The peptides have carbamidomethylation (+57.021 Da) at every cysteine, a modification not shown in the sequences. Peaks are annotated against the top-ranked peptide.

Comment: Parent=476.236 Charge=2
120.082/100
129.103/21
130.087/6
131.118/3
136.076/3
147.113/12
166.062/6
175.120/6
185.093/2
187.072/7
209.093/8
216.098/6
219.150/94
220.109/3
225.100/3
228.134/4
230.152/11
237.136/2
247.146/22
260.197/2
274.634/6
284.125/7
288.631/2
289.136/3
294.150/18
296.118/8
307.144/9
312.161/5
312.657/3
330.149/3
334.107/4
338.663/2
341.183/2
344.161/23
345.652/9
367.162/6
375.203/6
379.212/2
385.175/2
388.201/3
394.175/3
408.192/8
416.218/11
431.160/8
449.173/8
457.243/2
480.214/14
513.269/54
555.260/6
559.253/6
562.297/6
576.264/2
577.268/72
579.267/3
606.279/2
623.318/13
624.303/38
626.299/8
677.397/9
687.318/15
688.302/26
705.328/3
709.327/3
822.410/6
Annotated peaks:
- 120.082: Imm-F
- 219.150: a2
- 577.268: y5
- 513.269: y5-CH4SO
- 688.302: y6-NH3
- 344.161: y6-H2O(2+)
- 247.146: b2
- 129.103: y1-H2O
- 294.150: y2
- 687.318: y6-H2O
- 480.214: y4
- 147.113: y1
- 416.218: y4-CH4SO
- 230.152: y2-CH4SO
- 431.160: internal PGEM[Oxidation]
- 284.125: internal PGE
- 187.072: internal GE
- 559.253: y5-H2O
- 375.203: b3
- 130.087: y1-NH3
- 228.134: internal VQ
- 334.107: internal GEM[Oxidation]
- 289.136: y5(2+)
- 705.328: y6
Putative peptide: FVQPGEM[Oxidation]K
Reliability: 99%
Formula: C42H66N10O13S
Explained intensity: 71%
Residues the ladder does not order: F1-V2, G5-E6

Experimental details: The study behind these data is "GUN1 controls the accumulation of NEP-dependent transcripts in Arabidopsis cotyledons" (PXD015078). Material from Arabidopsis thaliana was analysed. Recorded for this sample: strain: Col-0; genotype: wild type; material: seedlings (cotyledons); treatment: none (no lincomycin); time: 6 days after sowing; extract: soluble protein fraction. The digestion used trypsin. Instrument used: Q Exactive.